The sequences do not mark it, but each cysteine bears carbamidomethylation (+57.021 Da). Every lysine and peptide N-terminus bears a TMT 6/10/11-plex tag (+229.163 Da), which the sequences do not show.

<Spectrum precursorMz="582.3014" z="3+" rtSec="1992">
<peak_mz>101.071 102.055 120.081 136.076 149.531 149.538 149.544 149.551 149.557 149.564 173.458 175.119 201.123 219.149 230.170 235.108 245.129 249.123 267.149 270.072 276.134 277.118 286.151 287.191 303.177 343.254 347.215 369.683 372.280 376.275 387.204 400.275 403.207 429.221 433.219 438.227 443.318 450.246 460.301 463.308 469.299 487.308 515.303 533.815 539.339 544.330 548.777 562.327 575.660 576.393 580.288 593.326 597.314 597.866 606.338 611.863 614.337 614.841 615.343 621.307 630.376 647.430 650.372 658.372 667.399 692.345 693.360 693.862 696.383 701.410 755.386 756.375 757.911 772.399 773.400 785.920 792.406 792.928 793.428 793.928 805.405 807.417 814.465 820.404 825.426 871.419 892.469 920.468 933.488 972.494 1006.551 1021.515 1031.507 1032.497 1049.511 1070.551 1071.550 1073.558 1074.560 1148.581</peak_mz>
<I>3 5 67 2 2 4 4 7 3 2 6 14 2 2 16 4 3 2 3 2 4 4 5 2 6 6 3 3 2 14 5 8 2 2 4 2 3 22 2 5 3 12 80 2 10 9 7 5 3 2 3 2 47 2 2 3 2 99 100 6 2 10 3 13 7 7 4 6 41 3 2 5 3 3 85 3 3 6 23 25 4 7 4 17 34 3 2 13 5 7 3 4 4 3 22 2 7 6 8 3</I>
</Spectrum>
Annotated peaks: y1 +R = 175.119, y2 +Q = 303.177, y3 +F = 450.246, y4 +F = 597.314, y5 +V = 696.383, y6 +E = 825.426, y7 +F = 972.494, b1 +L = 343.254, b2 +G = 400.275, b3 +S = 487.308, b4 +G = 544.330, b5 +N = 658.372, b6 +D = 773.400, b7 +F = 920.468, b8 +E = 1049.511, b9 +V = 1148.581, y2-17 = 286.151, y3-17 = 433.219, y4-17 = 580.288, y6-18 = 807.417, b3-18 = 469.299, b6-18 = 755.386, b6-17 = 756.375, b8-18 = 1031.507, a2 = 372.280, a5 = 630.376, a7 = 892.469, a8 = 1021.515, int FE-28 = 249.123, int FQ = 276.134, int FE = 277.118, Q immonium = 101.071, E immonium = 102.055, F immonium = 120.081, cleaved tag = 230.170
Leading candidate: LGSGNDFEVFFQR (confident, 99%)
Modified residues: only the fixed ones
Molecular formula: C77[13C]4H118N19[15N]O23
Error: +2.3 ppm
Matched intensity: 45%
Bond coverage: 12 of 12
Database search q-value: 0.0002
Measured neutral mass: 1743.882 Da
Residues the ladder does not order: none

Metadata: Biological source: Homo sapiens. Sample conditions: material: sperm from semen; clinical group: normal. Digested with trypsin. For these measurements the instrument was Orbitrap Fusion and fragmentation was done by HCD.